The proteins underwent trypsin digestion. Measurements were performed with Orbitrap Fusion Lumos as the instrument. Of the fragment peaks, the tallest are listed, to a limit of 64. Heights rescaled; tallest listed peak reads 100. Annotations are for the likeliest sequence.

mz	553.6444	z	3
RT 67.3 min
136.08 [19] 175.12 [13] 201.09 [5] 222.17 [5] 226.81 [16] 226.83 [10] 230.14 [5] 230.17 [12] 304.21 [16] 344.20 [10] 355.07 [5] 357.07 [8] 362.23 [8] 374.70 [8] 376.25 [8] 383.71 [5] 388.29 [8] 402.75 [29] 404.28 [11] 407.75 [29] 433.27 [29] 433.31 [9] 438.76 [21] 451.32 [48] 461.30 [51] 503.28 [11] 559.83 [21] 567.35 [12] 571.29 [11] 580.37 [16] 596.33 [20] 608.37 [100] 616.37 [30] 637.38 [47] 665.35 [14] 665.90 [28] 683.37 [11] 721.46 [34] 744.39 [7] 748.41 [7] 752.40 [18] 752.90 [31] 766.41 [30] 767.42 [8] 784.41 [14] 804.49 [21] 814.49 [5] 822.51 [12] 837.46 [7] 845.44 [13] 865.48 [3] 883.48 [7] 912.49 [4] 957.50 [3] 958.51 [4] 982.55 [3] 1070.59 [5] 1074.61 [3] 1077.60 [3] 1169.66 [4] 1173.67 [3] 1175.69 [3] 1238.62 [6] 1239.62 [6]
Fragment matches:
175.12	y1 +R
230.14	y3^2+ +QR
814.49	y6 +LLE
407.75	y6^2+
404.28	b1 +[+304.2071]-V
567.35	b2 +Y
845.44	b4 +YD
958.51	b5 +L
571.29	y4-17
912.49	y7-17
1238.62	y9-17
136.08	immonium Y
1239.62	y9-17 isotope
Proposed sequence: [+304.2071]-VYYDLLEQRR, very likely
Elemental formula: C69[13C]7H120N18[15N]2O21
Calculated monoisotopic mass: 1657.9112 Da
Bond coverage: 6 of 9
Observed mass: 1657.911 Da
Likely co-fragmented peptide: [+304.2071]-AGYSTVVLIEGPDK[+304.2071]R, charge 4, m/z 554.07; its peaks: b2 433.27, b3 596.33, b4 683.37, b5 784.41, b6 883.48, b7 982.55